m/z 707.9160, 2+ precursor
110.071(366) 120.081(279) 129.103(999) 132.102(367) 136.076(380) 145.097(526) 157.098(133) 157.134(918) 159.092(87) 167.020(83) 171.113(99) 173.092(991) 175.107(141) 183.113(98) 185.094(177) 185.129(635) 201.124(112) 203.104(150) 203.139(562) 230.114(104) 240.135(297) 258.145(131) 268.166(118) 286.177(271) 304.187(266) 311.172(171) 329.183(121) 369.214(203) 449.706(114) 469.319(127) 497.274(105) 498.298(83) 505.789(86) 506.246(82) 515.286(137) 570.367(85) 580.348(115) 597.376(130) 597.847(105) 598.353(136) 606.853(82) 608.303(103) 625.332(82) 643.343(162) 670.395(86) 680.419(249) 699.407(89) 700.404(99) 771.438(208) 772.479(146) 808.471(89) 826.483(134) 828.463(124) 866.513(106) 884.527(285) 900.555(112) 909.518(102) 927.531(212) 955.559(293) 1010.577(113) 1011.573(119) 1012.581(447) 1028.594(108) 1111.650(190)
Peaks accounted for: 129.103 internal-GV-28 | 132.102 y1 | 145.097 internal-TA-28 | 157.098 internal-GV | 157.134 a2 | 173.092 internal-TA | 175.107 internal-TT-28 | 183.113 internal-VT-18 | 185.094 internal-TT-18 | 185.129 b2 | 201.124 internal-VT | 203.104 internal-TT | 203.139 y2 | 230.114 internal-TQ | 240.135 internal-GVT-18 | 258.145 internal-GVT | 268.166 b3-18 | 286.177 b3 | 304.187 y3 | 329.183 internal-AGVT | 369.214 b4-18 | 497.274 b5-18 | 515.286 b5 | 597.847 b12-18^2+ | 598.353 b12-18^2+ 13C | 606.853 b12^2+ | 625.332 b6-18 | 643.343 b6 | 699.407 precursor-17^2+ | 771.438 b7 | 866.513 b8-18 | 884.527 b8 | 900.555 y9 | 955.559 b9 | 1012.581 b10 | 1111.650 b11
Best hit: ALTTQQKLAGVTAL - 0.99
Modifications: none | Theoretical neutral mass: 1413.8191 Da | Precursor mass error: -1.2 ppm | Intensity explained: 71% | Bonds covered: 11 of 13 | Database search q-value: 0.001 | Protein match: Acyl-protein thioesterase 1 (LYPLA1, O75608) | Protein positions: 129-142 | Taxon: Homo sapiens | Measured neutral mass: 1413.817 Da | Residues the ladder does not order: A1-L2, T4-Q5

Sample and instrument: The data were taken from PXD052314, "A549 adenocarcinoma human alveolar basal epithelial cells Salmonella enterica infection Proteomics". Species listed for the study: Escherichia coli and Homo sapiens. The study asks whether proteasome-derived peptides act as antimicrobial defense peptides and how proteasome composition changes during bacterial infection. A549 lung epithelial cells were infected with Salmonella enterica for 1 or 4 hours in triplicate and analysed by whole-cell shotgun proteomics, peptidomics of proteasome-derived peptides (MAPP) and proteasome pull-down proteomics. The sample: strain: A549; material: cells. These are peptides measured without any protease digest. The instrument was Orbitrap Exploris 480, and the fragmentation method was HCD.